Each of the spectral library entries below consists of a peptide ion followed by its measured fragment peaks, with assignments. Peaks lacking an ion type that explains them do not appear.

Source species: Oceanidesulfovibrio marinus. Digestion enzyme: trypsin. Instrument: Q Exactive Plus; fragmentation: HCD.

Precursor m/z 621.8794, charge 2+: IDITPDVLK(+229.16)
201.1232 6 a2
229.1182 14 b2
230.1700 36 tag ion
312.1549 13 int(PDV)
330.1653 9 int(DIT)
342.2015 8 b3
376.2751 100 y1
400.7570 14 y5(2+)
425.2386 6 b4-H2O
443.2495 9 b4
489.3593 26 y2
588.4277 13 y3
703.4548 8 y4
800.5070 47 y5
Certainty: very high

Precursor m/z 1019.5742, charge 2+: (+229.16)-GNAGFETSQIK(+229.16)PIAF
183.1490 6 int(PI-CO)
211.1438 7 int(PI)
230.1699 28 tag ion
287.1911 4 b1
401.2338 7 b2
444.2754 3 a3
447.2592 10 y4
472.2709 9 b3
529.2927 6 b4
676.3597 6 b5
796.4457 100 b11(2+)
804.5176 15 y5
805.4028 10 b6
844.9709 5 b12(2+)
901.5142 33 b13(2+)
906.4504 5 b7
917.6018 4 y6
937.0333 30 b14(2+)
1010.5697 7 p-H2O(2+)
1011.0635 15 p-NH3(2+)
1121.5392 8 b9
1234.6210 10 b10
1591.8853 6 b11
Certainty: very high

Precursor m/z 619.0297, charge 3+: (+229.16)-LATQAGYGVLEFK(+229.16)
120.0808 11 imm. F
136.0755 100 imm. Y
193.0969 7 int(GY-CO)
215.1388 14 int(LE-CO)
221.0918 10 int(GY)
230.1698 25 tag ion
243.1334 18 int(LE)
278.1128 7 int(GYG)
343.2532 5 b1
358.2642 4 y1-H2O
376.2750 68 y1
414.2905 10 b2
497.3255 4 b3-H2O
515.3375 6 b3
523.3433 91 y2
634.3762 10 y3-H2O
643.3971 21 b4
652.3859 67 y3
714.4338 18 b5
765.4698 49 y4
771.4552 58 b6
864.5355 4 y5
906.5240 6 a7
921.5632 8 y6
934.5184 13 b7
991.5402 51 b8
1090.6088 14 b9
Certainty: very high